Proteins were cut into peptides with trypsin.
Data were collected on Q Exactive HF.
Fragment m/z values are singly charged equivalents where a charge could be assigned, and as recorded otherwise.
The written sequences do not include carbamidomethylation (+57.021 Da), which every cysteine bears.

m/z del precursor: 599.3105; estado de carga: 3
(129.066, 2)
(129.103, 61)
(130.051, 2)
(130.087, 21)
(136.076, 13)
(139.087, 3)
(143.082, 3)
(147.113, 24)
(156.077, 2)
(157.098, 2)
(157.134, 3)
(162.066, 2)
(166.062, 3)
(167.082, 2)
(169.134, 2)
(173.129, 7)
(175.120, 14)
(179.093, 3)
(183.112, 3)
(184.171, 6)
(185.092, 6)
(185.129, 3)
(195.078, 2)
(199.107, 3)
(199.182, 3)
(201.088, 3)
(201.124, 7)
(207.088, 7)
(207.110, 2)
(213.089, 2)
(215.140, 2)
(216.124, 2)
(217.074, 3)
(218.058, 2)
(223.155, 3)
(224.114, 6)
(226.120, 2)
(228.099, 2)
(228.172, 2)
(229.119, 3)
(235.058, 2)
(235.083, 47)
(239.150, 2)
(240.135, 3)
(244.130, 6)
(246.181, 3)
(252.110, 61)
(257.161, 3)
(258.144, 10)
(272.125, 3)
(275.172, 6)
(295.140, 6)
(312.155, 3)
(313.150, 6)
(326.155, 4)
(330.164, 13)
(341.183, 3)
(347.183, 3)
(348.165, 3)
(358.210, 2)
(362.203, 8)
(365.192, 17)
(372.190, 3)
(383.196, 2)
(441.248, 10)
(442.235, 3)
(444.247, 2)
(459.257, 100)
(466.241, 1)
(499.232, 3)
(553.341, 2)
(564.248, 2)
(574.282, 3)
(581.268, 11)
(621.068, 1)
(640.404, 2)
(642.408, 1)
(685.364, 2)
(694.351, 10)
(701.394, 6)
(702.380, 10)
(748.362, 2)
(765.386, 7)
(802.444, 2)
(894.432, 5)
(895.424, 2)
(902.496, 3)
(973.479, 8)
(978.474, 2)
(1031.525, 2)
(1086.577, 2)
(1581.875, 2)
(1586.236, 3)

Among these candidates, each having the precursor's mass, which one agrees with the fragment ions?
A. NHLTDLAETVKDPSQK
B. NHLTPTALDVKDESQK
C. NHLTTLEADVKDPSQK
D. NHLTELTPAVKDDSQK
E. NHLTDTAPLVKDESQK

(A)

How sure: 99%
Fragment assignments: 459.26 [y4]; 252.11 [b2]; 129.10 [y1-H2O]; 235.08 [b2-NH3]; 147.11 [y1]; 130.09 [y1-NH3]; 365.19 [b3]; 330.16 [int. LTD]; 581.27 [b5]; 258.14 [y2-NH3]; 702.38 [y6]; 441.25 [y4-H2O]; 694.35 [b6]; 362.20 [y3]; 173.13 [int. TV-CO]; 201.12 [int. TV]; 765.39 [b7]; 185.09 [int. PS]; 295.14 [int. PSQ-H2O]; 224.11 [a2]; 313.15 [int. PSQ]; 244.13 [int. KD]; 275.17 [y2]; 894.43 [b8]; 348.17 [b3-NH3]; 157.13 [int. LA-CO]; 341.18 [int. KDP]; 185.13 [int. LA]; 574.28 [y5]; 257.16 [y2-H2O]; 201.09 [int. AE]; 229.12 [int. DL]; 183.11 [int. TV-H2O]; 442.24 [y4-NH3]; 347.18 [b3-H2O]; 312.16 [int. LTD-H2O]; 902.50 [y8]; 167.08 [int. PS-H2O]; 213.09 [int. DP]; 383.20 [b7++]; 215.14 [int. LT]; 157.10 [int. PS-CO]; 748.36 [b7-NH3]; 228.17 [int. VK]; 444.25 [int. TVKD]; 564.25 [b5-NH3]; 1031.53 [y9]; 466.24 [b4]